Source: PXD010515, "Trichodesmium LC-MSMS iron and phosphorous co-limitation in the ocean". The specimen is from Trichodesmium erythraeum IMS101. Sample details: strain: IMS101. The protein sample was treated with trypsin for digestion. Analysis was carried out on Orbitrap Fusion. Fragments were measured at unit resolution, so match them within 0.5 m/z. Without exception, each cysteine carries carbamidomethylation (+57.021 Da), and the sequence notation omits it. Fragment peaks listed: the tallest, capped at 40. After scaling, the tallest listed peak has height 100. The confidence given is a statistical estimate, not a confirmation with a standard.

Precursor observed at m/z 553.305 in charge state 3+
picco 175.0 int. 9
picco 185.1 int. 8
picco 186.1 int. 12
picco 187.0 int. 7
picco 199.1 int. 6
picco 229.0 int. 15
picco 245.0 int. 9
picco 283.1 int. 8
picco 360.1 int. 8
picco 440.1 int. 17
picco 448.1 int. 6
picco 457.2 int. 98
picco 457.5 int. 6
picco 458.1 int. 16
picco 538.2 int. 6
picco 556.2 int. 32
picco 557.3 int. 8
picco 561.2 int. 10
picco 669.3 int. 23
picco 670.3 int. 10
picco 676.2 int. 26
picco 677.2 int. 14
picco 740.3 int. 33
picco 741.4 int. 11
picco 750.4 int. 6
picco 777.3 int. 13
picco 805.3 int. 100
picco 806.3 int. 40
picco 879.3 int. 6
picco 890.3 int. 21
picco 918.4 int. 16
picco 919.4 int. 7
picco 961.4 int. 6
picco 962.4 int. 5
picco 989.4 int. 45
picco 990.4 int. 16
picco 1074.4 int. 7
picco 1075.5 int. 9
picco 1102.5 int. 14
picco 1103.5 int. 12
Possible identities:
#1 RAYGIDEIALVPGQR (almost certain)
Theoretical neutral mass: 1656.8948 Da; Matched intensity: 81%; Cleavages seen: 10 of 14; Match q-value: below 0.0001; Species: Trichodesmium erythraeum; Precursor neutral mass: 1656.893 Da; Order not shown by the fragments: R1-G4, G13-Q14
Peak identities: y1 175.0, y4++ 229.0, y3 360.1, y4-NH3 440.1, b4 448.1, y4 457.2, y5-H2O 538.2, y5 556.2, y5 isotope 557.3, b5 561.2, y6 669.3, y6 isotope 670.3, b6 676.2, b6 isotope 677.2, y7 740.3, y7 isotope 741.4, b7 805.3, b7 isotope 806.3, b8 918.4, b8 isotope 919.4, a9 961.4, b9 989.4, b9 isotope 990.4, b10 1102.5, b10 isotope 1103.5